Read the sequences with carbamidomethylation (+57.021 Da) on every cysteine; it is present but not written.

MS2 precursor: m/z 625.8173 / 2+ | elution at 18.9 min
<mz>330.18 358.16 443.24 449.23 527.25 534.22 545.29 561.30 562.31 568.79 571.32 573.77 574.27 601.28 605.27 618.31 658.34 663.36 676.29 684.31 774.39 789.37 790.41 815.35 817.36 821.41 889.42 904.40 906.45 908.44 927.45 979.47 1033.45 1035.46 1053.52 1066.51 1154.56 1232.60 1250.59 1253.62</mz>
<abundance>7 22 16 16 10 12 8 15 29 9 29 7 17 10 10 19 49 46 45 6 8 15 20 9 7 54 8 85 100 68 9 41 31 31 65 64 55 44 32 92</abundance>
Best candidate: ALSASYSPGLER
Match confidence: 99%
Mods: none
Elemental formula: C54H87N15O19
Monoisotopic mass: 1249.6303 Da
Error: -8.2 ppm
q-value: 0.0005
Source protein: Lon protease homolog, mitochondrial (PIM1, A0A9W4UK69)
Protein's organism: Periconia digitata
What each peak is: 571.32 (y5), 658.34 (y6), 821.41 (y7), 908.44 (y8), 979.47 (y9), 1066.51 (y10)

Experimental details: organism=Periconia digitata. Digestion was done with trypsin. The mass spectrometer was timsTOF Pro.